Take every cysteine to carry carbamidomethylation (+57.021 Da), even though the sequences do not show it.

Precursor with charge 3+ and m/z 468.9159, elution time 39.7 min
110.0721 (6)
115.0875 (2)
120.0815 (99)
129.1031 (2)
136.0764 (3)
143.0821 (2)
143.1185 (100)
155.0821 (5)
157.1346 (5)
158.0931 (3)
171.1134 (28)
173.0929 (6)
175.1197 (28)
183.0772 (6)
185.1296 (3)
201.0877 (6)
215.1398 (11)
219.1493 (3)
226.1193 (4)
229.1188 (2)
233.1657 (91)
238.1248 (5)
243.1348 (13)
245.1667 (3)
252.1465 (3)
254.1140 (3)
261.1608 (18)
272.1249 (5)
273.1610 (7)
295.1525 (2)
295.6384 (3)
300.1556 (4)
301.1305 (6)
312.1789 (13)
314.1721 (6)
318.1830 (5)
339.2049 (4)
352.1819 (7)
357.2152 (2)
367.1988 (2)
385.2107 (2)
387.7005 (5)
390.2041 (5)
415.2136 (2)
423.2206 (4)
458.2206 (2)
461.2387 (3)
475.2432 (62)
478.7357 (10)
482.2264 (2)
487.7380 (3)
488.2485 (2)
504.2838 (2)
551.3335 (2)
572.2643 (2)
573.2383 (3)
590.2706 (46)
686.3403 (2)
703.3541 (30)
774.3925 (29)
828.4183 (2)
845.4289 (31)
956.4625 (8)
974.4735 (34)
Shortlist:
#1 AVFIEAALDYHR (99%)
Modifications: none; Error: +4.4 ppm; Explained intensity: 94%; Bonds covered: 10 of 11; Neutral mass: 1403.726 Da; Order not fixed by the main ion series: A1-V2
Fragment assignments: 175.12 y1, 312.18 y2, 475.24 y3, 238.12 y3 2+, 590.27 y4, 295.64 y4 2+, 703.35 y5, 352.18 y5 2+, 774.39 y6, 387.70 y6 2+, 845.43 y7, 423.22 y7 2+, 974.47 y8, 487.74 y8 2+, 171.11 b2, 318.18 b3, 158.09 y1-NH3, 295.15 y2-NH3, 458.22 y3-NH3, 572.26 y4-H2O, 573.24 y4-NH3, 956.46 y8-H2O, 478.74 y8-H2O 2+, 143.12 a2, 115.09 internal AA-CO, 143.08 internal AA, 157.13 internal AL-CO, 173.09 internal EA-CO, 183.08 internal EA-H2O, 185.13 internal AL, 201.09 internal EA, 215.14 internal IE-CO, 229.12 internal LD, 233.17 internal FI-CO, 243.13 internal IE, 254.11 internal EAA-H2O, 261.16 internal FI, 272.12 internal EAA, 300.16 internal ALD, 301.13 internal YH, 314.17 internal IEA, 385.21 internal IEAA, 390.20 internal FIE, 461.24 internal FIEA, 110.07 imm(H), 120.08 imm(F), 136.08 imm(Y)

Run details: Sample organism: Homo sapiens. How were the ions fragmented? By HCD.